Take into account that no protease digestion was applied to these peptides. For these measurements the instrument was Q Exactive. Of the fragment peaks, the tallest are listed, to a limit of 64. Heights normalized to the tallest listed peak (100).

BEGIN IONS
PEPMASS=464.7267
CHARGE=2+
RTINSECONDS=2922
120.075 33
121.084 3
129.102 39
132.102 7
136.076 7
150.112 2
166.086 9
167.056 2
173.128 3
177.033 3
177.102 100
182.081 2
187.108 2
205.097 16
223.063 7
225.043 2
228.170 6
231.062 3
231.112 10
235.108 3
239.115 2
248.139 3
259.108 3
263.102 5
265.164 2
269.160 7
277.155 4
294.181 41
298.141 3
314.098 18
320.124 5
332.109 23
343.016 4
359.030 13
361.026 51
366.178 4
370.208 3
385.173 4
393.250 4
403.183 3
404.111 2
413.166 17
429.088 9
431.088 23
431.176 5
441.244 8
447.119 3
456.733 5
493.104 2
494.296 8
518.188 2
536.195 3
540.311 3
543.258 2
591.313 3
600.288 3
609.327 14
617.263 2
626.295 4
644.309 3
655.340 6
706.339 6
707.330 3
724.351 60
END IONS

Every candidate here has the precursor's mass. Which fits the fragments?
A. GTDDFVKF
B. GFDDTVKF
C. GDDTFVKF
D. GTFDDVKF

GFDDTVKF, listed as B. Ion types: b and y; matched: 6 for A, 9 for B, 5 for C and 4 for D.

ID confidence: high
Peak identities: 166.086 [y1], 177.102 [a2], 205.097 [b2], 228.170 [int VK], 231.062 [int DD], 235.108 [int FD-CO], 263.102 [int FD], 277.155 [y2-NH3], 294.181 [y2], 314.098 [int DDT-H2O], 320.124 [b3], 332.109 [int DDT], 393.250 [y3], 431.176 [int DDTV], 494.296 [y4], 518.188 [b5-H2O], 536.195 [b5], 591.313 [y5-H2O], 609.327 [y5], 706.339 [y6-H2O], 707.330 [y6-NH3], 724.351 [y6]